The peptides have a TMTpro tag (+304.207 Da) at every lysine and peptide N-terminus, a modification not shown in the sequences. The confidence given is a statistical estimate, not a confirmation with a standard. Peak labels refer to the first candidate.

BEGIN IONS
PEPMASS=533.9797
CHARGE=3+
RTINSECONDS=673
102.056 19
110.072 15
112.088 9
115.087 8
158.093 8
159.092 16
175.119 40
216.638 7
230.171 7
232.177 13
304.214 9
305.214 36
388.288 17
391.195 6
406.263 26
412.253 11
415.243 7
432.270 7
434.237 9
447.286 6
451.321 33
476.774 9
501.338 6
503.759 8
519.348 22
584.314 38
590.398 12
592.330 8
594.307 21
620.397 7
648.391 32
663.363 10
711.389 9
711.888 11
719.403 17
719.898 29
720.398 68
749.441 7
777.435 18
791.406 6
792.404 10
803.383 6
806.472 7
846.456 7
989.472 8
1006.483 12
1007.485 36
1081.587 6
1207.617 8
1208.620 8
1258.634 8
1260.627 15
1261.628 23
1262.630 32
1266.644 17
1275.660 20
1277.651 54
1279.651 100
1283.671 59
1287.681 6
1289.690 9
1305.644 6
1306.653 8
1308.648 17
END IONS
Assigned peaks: 305.214 (tag ion); 451.321 (y1); 648.391 (b3); 406.263 (b1); 519.348 (b2); 102.056 (Imm-E); 777.435 (b4); 590.398 (y2-NH3); 412.253 (y4++); 476.774 (y5++); 304.214 (y2++); 112.088 (Imm-R-NH3); 749.441 (a4); 620.397 (a3); 846.456 (b5-H2O); 806.472 (y4-NH3); 501.338 (b2-H2O); 1081.587 (y6)
Likeliest peptide: TIEESERK
Reliability: 99%
Close rivals: n/a
Mods: only the fixed ones | Chemical formula: C56[13C]14H120N14[15N]4O23 | Precursor error: +3.0 ppm | Organism: Mus musculus

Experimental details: Organism(s): Mus musculus. The study examines how protein solubility changes in mouse liver with age, profiling soluble and insoluble (insolubilome) protein fractions. Liver tissue fractions from mice of different ages were TMT 18-plex labelled, pooled and fractionated, so each run holds all conditions. Protease used: trypsin. Instrument = Orbitrap Exploris 480; fragmentation = HCD.